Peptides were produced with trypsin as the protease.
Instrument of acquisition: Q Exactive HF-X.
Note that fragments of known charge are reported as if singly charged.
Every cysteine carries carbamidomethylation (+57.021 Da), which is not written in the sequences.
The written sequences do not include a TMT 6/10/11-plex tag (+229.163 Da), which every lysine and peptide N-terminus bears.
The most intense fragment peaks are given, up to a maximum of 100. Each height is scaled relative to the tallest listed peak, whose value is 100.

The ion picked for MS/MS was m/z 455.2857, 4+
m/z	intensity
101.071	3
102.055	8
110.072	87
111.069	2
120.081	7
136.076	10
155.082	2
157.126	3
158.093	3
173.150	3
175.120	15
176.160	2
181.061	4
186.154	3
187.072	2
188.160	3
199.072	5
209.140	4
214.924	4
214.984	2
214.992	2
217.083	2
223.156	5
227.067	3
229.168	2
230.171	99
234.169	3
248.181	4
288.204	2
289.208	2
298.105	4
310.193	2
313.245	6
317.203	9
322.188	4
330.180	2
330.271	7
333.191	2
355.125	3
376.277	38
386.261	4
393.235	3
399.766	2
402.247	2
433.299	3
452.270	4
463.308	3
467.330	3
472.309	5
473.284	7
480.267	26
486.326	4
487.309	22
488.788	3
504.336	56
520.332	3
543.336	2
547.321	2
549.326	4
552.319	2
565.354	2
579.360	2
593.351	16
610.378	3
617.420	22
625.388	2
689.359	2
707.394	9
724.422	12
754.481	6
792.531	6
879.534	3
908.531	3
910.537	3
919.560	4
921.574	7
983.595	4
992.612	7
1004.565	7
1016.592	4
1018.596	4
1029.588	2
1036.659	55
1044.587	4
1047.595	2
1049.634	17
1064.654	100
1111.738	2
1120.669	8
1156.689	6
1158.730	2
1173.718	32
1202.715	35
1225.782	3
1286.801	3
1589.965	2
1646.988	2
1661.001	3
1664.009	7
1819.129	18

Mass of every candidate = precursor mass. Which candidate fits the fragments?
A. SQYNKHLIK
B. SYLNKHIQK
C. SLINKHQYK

SYLNKHIQK, labeled B. Matched b and y ions: 2 for A, 11 for B and 2 for C.

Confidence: 99%
Matched peaks: 376.277 y1+; 504.336 y2+; 617.420 y3+; 754.481 y4+; 1111.738 y5+; 1225.782 y6+; 317.203 b1+; 480.267 b2+; 593.351 b3+; 707.394 b4+; 1064.654 b5+; 486.326 y2-H2O+; 487.309 y2-NH3+; 289.208 a1+; 452.270 a2+; 565.354 a3+; 1036.659 a5+; 472.309 int NK; 101.071 immonium Q; 110.072 immonium H; 136.076 immonium Y; 230.171 whole tag